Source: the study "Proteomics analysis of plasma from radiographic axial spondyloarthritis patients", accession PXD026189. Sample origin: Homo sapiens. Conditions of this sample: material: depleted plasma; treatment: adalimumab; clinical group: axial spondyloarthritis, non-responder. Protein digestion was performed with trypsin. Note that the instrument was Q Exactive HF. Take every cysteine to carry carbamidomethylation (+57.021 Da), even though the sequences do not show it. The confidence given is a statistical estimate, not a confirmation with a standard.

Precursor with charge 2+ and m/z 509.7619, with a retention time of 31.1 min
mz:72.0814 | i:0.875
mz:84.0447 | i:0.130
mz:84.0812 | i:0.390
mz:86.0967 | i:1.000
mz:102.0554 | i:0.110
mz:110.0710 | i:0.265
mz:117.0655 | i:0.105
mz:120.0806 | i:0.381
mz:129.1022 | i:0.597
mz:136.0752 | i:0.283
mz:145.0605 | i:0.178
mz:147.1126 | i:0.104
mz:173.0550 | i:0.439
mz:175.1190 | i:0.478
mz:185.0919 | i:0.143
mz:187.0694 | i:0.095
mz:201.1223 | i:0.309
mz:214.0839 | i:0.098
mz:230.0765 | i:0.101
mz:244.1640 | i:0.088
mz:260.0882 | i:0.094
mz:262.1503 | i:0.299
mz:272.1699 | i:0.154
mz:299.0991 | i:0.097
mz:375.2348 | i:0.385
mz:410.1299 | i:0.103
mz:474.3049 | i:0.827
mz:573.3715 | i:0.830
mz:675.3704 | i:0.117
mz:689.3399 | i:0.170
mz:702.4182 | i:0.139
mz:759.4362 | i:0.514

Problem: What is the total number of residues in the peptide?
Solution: 10 residues in total.

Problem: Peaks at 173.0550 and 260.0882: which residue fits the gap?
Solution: Measured gap 87.0332 versus residue mass 87.0320: a match to serine (S).

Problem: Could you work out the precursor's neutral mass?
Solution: It comes to 1017.509 Da, via (m/z − 1.00728) × 2.

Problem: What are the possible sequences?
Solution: DGSGEVVLSR
Estimated confidence: firm
Other contenders: none in contention

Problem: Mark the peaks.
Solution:
175.1190,y1
262.1503,y2
375.2348,y3
474.3049,y4
573.3715,y5
702.4182,y6
759.4362,y7
173.0550,b2
260.0882,b3
299.0991,b4-H2O
145.0605,a2
187.0694,GE internal
201.1223,LS internal
72.0814,imm. V
84.0447,imm. E-H2O
86.0967,imm. L/I
102.0554,imm. E

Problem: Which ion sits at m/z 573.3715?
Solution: You are looking at y5 at m/z 573.3715, which corresponds to the last 5 residues (VVLSR), charge 1+.

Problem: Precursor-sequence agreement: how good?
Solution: +0.2 ppm, based on a calculated m/z of 509.7618.

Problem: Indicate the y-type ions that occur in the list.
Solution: y1, y2, y3, y4, y5, y6 and y7.